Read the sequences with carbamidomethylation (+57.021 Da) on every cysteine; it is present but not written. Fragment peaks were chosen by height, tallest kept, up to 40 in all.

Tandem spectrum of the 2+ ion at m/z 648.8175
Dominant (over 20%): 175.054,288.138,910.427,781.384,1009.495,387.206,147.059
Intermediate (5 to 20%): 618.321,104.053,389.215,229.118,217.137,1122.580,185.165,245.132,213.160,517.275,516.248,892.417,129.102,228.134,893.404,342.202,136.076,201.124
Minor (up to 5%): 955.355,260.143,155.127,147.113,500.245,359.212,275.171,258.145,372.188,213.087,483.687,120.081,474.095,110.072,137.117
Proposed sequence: (carb)-MLVEYTQNQK
Estimated probability: 0.99
Calculated monoisotopic mass: 1295.6180 Da; Intensity explained: 91%; Backbone bonds with an ion: 9 of 9; From protein: Regulation of nuclear pre-mRNA domain-containing protein 1B (RPRD1B, Q9NQG5); Position in protein: 257-266; Precursor neutral mass: 1295.620 Da
Interpreted peaks: [(104.053, "imm. M"), (129.102, "y1-18"), (136.076, "imm. Y"), (147.059, "a1"), (147.113, "y1"), (175.054, "b1"), (185.165, "LV-28 internal"), (201.124, "VE-28 internal"), (213.160, "LV internal"), (229.118, "VE internal"), (258.145, "y2-17"), (260.143, "a2"), (275.171, "y2"), (288.138, "b2"), (342.202, "LVE internal"), (359.212, "a3"), (372.188, "y3-17"), (387.206, "b3"), (389.215, "y3"), (500.245, "y4-17"), (516.248, "b4"), (517.275, "y4"), (618.321, "y5"), (781.384, "y6"), (892.417, "y7-18"), (893.404, "y7-17"), (910.427, "y7"), (1009.495, "y8"), (1122.580, "y9")]

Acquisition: Origin (species): Homo sapiens. For digestion, trypsin was used. For these spectra the fragmentation method was HCD.